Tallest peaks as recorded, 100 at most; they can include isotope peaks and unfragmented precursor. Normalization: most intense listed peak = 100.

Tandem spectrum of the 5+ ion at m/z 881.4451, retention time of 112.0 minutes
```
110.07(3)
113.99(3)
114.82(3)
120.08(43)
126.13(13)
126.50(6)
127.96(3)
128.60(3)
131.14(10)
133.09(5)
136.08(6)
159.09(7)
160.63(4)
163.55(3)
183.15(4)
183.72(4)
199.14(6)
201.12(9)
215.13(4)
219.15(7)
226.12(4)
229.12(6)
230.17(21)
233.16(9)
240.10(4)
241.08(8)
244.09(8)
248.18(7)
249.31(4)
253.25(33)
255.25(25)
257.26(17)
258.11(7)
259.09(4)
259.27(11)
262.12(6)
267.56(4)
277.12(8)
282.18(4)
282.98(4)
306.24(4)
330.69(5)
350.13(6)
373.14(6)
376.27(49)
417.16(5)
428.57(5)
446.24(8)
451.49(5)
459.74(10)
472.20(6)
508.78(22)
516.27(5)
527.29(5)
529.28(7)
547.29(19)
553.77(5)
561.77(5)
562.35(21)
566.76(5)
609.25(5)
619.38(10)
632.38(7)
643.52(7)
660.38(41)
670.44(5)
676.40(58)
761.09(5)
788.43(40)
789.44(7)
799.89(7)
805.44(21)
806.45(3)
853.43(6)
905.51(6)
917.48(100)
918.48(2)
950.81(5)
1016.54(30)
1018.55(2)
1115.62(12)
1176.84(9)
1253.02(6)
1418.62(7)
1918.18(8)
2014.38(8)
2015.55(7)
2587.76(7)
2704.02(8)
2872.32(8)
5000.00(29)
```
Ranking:
  (+229.16)-SETLQEVVVETGEENEEVVFNADSVLFEFVEGGWK(+229.16): very likely
Modified residues: a TMT 6/10/11-plex tag on the N-terminus and a TMT 6/10/11-plex tag on K35; Chemical formula: C192[13C]8H302N42[15N]2O67; Cleavages seen: 12 of 34; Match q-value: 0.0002; Organism: Pisum sativum; Observed mass: 4402.189 Da; Residues whose order the peaks leave open: S1-E2, V9-V30
Assignments:
120.08: imm. F
126.13: reporter
131.14: reporter
159.09: imm. W
199.14: VV internal
201.12: EV-CO internal
229.12: EV internal
230.17: whole tag
240.10: QE-H2O internal
241.08: EE-H2O internal
244.09: EN internal
258.11: QE internal
259.09: EE internal
262.12: FN internal
277.12: FE internal
373.14: EEN internal
376.27: y1
417.16: ETGE internal
446.24: b2
472.20: NEEV internal
529.28: b3-H2O
547.29: b3
562.35: y2
619.38: y3
632.38: a4
660.38: b4
676.40: y4
788.43: b5
789.44: b5 iso1
805.44: y5
806.45: y5 iso1
917.48: b6
918.48: b6 iso1
1016.54: b7
1115.62: b8

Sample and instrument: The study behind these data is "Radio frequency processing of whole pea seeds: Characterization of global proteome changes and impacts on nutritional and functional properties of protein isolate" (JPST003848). Sampled organism(s): Lathyrus oleraceus subsp. oleraceus. The sample: material: seed protein isolate. The protease here was trypsin. Spectrometer: Q Exactive.